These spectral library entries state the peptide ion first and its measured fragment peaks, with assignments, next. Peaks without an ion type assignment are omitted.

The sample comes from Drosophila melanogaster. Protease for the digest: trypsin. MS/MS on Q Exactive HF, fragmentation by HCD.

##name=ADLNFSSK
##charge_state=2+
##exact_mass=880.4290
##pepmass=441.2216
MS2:
810.397/13 [y7]
695.376/20 [y6]
582.291/32 [y5]
468.244/21 [y4]
414.205/7 [b4]
321.176/26 [y3]
262.118/6 [int. NF]
234.146/19 [y2]
234.123/6 [int. NF-CO]
228.134/14 [int. LN]
187.071/23 [b2]
159.077/23 [a2]
147.113/19 [y1]
130.086/7 [y1-NH3]
120.081/9 [imm F]
88.040/7 [imm D]
86.097/100 [imm L/I]
84.081/6 [imm K-NH3]
Confidence: very high